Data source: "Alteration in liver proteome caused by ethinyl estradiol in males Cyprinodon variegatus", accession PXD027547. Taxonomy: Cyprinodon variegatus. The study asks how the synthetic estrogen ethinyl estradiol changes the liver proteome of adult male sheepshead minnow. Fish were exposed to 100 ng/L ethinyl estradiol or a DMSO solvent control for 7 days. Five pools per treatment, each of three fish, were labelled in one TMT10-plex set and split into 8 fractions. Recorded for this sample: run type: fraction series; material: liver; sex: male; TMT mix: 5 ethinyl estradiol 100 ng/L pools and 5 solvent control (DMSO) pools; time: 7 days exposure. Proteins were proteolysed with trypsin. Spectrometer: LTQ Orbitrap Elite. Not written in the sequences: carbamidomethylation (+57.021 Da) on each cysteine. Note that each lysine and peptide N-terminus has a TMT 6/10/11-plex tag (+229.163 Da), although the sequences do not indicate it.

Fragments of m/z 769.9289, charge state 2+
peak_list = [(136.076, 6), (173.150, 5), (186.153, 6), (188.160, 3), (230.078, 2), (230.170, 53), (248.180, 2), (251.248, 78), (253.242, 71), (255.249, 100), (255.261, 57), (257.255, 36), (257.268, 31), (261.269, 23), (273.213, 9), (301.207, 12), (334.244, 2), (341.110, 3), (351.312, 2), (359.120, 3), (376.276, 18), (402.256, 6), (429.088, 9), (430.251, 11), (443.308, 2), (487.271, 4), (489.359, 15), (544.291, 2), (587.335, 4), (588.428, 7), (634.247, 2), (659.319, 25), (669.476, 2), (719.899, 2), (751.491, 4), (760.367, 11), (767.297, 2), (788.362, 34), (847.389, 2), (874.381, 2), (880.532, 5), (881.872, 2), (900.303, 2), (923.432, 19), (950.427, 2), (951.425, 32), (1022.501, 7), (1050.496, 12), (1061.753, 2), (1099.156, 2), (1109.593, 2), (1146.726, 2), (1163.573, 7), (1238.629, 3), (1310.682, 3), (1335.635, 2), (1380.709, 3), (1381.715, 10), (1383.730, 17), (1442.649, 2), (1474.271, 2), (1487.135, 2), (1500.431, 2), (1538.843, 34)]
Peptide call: AEGGDEYVIK, 99%
PTMs: only the fixed ones
Chemical formula: C63[13C]8H113N13[15N]2O22
Calculated monoisotopic mass: 1537.8394 Da
Matched intensity: 40%
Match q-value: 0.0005
Protein match: Tubulin-specific chaperone A (A0A3Q2E4L6)
Protein positions: 42-51
Protein's organism: Cyprinodon variegatus
Order not shown by the fragments: none
Peak assignments: 136.076 Imm-Y, 230.078 int GGD, 230.170 intact tag, 273.213 a1, 301.207 b1, 359.120 int EGGD, 376.276 y1, 402.256 a2, 430.251 b2, 487.271 b3, 489.359 y2, 544.291 b4, 588.428 y3, 659.319 b5, 751.491 y4, 760.367 a6, 788.362 b6, 880.532 y5, 923.432 a7, 951.425 b7, 1022.501 a8, 1050.496 b8, 1163.573 b9, 1538.843 p